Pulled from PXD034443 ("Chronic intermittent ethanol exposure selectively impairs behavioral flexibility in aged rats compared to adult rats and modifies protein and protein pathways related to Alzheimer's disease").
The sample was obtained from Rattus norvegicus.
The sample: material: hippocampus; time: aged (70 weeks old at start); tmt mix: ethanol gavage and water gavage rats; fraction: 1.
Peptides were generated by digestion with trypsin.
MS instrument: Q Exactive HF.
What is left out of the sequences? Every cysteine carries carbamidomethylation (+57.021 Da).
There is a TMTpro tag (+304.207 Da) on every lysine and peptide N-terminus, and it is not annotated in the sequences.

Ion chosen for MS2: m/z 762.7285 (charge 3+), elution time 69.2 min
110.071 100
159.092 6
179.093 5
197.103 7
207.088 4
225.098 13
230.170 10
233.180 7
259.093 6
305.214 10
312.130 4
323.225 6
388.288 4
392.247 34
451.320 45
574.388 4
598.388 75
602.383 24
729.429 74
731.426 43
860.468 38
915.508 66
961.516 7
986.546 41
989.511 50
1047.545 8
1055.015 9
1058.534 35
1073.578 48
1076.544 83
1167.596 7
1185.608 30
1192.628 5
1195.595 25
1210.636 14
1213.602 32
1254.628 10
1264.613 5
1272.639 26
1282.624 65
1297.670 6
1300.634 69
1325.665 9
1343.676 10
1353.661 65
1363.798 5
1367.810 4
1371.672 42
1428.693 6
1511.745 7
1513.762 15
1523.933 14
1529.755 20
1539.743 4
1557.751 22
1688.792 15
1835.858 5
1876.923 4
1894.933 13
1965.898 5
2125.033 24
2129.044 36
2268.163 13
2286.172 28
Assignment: SPLEEESHSAWMFK
Assignment confidence: near certain
Elemental formula: C91[13C]14H158N20[15N]4O30S
Error: -0.5 ppm
Share of listed intensity explained: 86%
Bond coverage: 12 of 13
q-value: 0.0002
Neutral mass: 2285.164 Da
Stretches of unproven order: P2-L3
Fragment annotation:
110.071: imm(H)
1076.544: b7
598.388: y2
729.429: y3
1300.634: b9
915.508: y4
1353.661: b10-H2O
1282.624: b9-H2O
989.511: b6
1073.578: y6
451.320: y1
731.426: b4
1371.672: b10
986.546: y5
860.468: b5
1058.534: b7-H2O
392.247: b1
1213.602: b8
1185.608: a8
2286.172: parent
1272.639: a9
1195.595: b8-H2O
602.383: b3
1557.751: b11
1529.755: a11
1688.792: b12
1210.636: y7
225.098: SH internal
1894.933: y13
305.214: intact tag
1343.676: a10
197.103: SH-CO internal
961.516: a6
1297.670: y8
159.092: imm(W)
259.093: EE internal
1192.628: y7-H2O
1835.858: b13
574.388: a3
1539.743: b11-H2O
207.088: SH-H2O internal
1876.923: y13-H2O
312.130: SHS internal